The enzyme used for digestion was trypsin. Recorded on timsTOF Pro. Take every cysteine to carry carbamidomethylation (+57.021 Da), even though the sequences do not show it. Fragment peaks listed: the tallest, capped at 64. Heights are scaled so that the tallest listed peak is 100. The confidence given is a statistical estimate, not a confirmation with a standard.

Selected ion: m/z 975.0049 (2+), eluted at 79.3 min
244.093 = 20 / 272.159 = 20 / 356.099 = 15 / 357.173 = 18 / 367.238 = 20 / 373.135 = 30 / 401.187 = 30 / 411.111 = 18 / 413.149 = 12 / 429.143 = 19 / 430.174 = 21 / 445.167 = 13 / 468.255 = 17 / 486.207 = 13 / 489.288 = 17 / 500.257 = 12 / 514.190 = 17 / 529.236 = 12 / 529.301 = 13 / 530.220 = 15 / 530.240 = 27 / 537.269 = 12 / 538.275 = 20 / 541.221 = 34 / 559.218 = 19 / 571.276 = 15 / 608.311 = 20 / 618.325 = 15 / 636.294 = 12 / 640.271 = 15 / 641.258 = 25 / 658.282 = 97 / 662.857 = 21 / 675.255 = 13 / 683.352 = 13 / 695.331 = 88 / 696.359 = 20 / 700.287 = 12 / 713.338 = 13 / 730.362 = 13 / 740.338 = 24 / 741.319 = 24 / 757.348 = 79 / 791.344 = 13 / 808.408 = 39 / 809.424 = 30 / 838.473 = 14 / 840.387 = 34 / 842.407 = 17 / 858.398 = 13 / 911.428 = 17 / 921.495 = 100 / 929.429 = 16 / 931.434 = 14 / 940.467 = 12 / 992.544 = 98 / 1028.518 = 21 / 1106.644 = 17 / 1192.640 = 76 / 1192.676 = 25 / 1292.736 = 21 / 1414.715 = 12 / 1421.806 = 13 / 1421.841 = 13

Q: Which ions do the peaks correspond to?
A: 537.27 (y4); 608.31 (y5); 695.33 (y6); 808.41 (y7); 921.50 (y8); 992.54 (y9); 1192.64 (y11); 401.19 (b3); 529.24 (b4); 658.28 (b5); 757.35 (b6); 1028.52 (b9); 640.27 (b5-H2O); 641.26 (b5-NH3); 740.34 (b6-NH3); 244.09 (int. DQ); 272.16 (int. SIA); 357.17 (int. QEV); 373.14 (int. DQE); 430.17 (int. WDQ)

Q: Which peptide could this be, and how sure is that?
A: {"VWDQEVSIALLSAQFDK": 0.99}

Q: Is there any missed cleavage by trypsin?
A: None were missed.